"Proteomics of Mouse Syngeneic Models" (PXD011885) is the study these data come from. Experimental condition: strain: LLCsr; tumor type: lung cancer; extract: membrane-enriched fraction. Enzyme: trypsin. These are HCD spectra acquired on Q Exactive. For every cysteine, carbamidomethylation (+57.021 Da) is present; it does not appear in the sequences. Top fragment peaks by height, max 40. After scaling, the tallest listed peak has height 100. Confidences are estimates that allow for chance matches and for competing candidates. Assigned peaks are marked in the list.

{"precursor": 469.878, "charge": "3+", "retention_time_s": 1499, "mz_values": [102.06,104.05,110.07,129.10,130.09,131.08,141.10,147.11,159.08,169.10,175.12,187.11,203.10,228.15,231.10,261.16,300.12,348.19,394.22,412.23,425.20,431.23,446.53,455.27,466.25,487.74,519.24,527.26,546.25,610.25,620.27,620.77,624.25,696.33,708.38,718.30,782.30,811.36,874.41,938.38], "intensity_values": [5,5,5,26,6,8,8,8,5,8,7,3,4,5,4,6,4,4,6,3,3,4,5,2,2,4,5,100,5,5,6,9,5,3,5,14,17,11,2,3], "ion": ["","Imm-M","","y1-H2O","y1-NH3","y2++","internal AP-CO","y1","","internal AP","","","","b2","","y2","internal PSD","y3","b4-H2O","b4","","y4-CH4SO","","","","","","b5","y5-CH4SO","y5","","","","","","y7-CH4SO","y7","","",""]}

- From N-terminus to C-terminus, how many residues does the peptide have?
  Length: 13 residues.

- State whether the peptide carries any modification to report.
  Yep: oxidation on M10.

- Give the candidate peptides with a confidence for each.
  1. RAPSDVGDDM(ox)SNK [0.99]

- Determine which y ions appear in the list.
  y1, y2, y3, y5 and y7.

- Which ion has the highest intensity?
  The m/z 527.26 peak is b5, meaning the first 5 residues (RAPSD), charge 1+.

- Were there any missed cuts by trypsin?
  1 missed, following R1.

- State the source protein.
  Syndecan-4 (Sdc4, O35988), residues 116 to 128.